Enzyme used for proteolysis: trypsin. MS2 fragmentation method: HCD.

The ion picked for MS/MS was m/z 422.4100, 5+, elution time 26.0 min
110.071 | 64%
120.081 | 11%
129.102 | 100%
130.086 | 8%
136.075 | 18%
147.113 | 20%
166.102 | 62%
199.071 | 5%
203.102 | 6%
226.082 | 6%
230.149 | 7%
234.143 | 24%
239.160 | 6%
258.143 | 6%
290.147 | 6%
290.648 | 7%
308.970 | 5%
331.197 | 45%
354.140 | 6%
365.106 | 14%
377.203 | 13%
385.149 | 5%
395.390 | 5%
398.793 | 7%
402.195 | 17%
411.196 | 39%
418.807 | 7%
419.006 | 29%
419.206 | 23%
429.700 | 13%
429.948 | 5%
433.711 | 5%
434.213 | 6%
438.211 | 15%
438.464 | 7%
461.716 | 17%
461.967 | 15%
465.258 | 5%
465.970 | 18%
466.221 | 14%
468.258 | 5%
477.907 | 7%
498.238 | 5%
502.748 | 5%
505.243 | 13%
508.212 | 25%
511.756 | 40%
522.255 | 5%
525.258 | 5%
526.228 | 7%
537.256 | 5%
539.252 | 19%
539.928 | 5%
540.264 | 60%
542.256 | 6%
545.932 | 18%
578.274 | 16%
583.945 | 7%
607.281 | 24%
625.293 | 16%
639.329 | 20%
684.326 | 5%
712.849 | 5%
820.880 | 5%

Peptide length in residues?
The peptide has 18 residues.

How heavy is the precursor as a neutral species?
Applying (m/z − 1.00728) × 5 yields 2107.014 Da.

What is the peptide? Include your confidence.
TKENGFDREPLHSEHPSK 90%

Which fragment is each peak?
110.071 = imm(H), 120.081 = imm(F), 129.102 = y1-H2O, 130.086 = y1-NH3, 147.113 = y1, 166.102 = y3++, 230.149 = b2, 234.143 = y2, 258.143 = internal KE, 290.147 = y5-H2O++, 331.197 = y3, 354.140 = internal HSE, 402.195 = y7-H2O++, 411.196 = y7++, 418.807 = precursor-H2O^5, 419.006 = precursor-NH3^5, 419.206 = internal FDR, 466.221 = b8-NH3++, 468.258 = y4, 477.907 = y12+++, 539.252 = b9++, 545.932 = y14+++, 583.945 = y15+++, 684.326 = y6, 712.849 = b12++, 820.880 = b14++

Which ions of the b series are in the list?
b2, b9, b12 and b14.

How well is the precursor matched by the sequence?
That is an error of +2.5 ppm, since the calculated m/z is 422.4089.

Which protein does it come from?
Protein CBFA2T1 (RUNX1T1, Q06455), residues 248 to 265.

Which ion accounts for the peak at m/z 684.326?
m/z 684.326, ion y6, the last 6 residues (SEHPSK), charge 1+.